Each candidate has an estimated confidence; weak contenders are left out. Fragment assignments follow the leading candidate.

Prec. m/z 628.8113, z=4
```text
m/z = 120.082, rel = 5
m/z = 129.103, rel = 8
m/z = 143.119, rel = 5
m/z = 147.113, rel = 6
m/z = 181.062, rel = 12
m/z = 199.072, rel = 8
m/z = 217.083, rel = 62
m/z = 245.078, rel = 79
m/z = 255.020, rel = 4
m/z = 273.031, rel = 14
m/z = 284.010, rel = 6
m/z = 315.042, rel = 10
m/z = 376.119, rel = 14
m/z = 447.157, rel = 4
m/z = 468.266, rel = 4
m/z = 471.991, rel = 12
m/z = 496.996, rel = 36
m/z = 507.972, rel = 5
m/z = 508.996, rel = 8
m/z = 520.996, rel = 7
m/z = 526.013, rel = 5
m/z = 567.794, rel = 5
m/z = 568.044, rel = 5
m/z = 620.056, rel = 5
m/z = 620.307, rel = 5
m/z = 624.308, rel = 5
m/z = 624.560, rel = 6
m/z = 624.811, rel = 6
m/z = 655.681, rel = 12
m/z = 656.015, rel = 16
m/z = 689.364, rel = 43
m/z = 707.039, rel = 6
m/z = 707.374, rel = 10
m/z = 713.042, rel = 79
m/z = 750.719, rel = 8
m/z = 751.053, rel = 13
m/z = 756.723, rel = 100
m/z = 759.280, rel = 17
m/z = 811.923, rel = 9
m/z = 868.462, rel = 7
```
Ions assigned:
756.723: y20(3+)
245.078: b2
713.042: y19(3+)
217.083: a2
689.364: y18(3+)
656.015: y17(3+)+i
376.119: b3
655.681: y17(3+)
811.923: y14(2+)
129.103: y1-18
868.462: y15(2+)
624.560: parent-17(4+)
147.113: y1
624.811: parent-17(4+)+i
120.082: immonium F
568.044: y20(4+)+i
624.308: parent-18(4+)
567.794: y20(4+)
447.157: b4
468.266: y8(2+)
Candidate sequences:
1) DEMATTQISKDELDELKEAFAK 90%
Modified residues: none; Chemical formula: C107H174N26O41S; Precursor mass error: +4.4 ppm; Matched intensity: 71%; From protein: Plastin-3 (PLS3, P13797); Location: 2-23; Protein's organism: Homo sapiens; Neutral mass: 2511.216 Da; Residues whose order the peaks leave open: D1-E2, T6-Q7, S9-D14, E15-A21

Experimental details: Source organism: Homo sapiens. Digestion: trypsin. Which fragmentation method? HCD.